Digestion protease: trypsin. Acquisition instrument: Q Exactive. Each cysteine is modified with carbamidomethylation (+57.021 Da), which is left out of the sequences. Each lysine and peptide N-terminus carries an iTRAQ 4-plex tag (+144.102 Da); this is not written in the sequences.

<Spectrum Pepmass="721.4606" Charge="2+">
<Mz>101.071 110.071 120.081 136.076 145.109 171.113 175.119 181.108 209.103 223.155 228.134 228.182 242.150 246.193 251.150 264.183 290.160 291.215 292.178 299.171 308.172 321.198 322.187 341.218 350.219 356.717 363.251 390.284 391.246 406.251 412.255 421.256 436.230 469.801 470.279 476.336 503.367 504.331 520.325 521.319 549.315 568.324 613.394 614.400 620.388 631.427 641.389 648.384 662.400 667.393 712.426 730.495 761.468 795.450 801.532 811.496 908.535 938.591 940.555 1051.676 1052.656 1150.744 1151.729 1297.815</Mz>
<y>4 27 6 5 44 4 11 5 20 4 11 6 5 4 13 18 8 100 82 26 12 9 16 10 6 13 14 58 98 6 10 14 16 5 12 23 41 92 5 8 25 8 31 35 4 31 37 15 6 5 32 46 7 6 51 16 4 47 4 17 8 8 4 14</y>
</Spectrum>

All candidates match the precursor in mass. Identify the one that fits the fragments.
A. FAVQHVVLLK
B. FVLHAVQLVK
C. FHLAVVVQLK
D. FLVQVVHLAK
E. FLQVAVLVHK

Answer: B

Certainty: 99%
Peak labels: 101.071 -> immonium Q; 110.071 -> immonium H; 120.081 -> immonium F; 145.109 -> whole tag; 171.113 -> int(AV); 181.108 -> int(HA-CO); 209.103 -> int(HA); 223.155 -> int(LH-CO); 228.134 -> int(VQ); 242.150 -> int(QL); 251.150 -> int(LH); 264.183 -> a1; 291.215 -> y1; 292.178 -> b1; 299.171 -> int(AVQ); 308.172 -> int(HAV); 322.187 -> int(LHA); 341.218 -> int(VQL); 350.219 -> int(VLH); 356.717 -> b5²⁺; 363.251 -> a2; 390.284 -> y2; 391.246 -> b2; 406.251 -> b6²⁺; 412.255 -> int(AVQL); 421.256 -> int(VLHA); 436.230 -> int(HAVQ); 469.801 -> y7²⁺; 470.279 -> b7²⁺; 476.336 -> a3; 503.367 -> y3; 504.331 -> b3; 613.394 -> a4; 614.400 -> y4-NH3; 631.427 -> y4; 641.389 -> b4; 712.426 -> b5; 730.495 -> y5; 801.532 -> y6; 811.496 -> b6; 938.591 -> y7; 1051.676 -> y8; 1150.744 -> y9